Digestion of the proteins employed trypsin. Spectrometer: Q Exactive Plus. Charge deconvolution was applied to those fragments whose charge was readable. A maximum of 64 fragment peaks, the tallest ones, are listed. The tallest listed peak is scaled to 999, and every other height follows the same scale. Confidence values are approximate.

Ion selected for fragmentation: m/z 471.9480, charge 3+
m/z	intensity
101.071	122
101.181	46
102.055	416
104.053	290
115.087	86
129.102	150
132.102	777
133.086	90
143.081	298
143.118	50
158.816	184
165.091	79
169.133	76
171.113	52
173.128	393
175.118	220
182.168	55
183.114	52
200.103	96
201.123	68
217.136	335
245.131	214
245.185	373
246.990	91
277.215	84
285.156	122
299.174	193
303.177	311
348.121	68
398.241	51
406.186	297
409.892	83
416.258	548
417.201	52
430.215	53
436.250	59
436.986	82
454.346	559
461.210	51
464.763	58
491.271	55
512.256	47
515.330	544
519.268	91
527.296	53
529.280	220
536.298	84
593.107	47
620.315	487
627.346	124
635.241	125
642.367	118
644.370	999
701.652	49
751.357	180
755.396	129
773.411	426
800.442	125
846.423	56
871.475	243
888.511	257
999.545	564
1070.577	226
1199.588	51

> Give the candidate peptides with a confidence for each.
1. AASTIKEVAQAVLL (prob. 99%)

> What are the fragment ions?
- 101.071: immonium Q
- 102.055: immonium E
- 115.087: a2
- 132.102: y1
- 143.081: b2
- 245.185: y2
- 436.250: b9++
- 491.271: b10-H2O++
- 800.442: b8
- 871.475: b9
- 999.545: b10
- 1070.577: b11

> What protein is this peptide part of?
Serine palmitoyltransferase 1 (SPTLC1, O15269), residues 460 to 473.

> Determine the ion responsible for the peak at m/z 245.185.
mz=245.185; ion=y2; description=the last 2 residues (LL), charge 1+

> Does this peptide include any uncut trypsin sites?
Number missed: 1, directly after K6.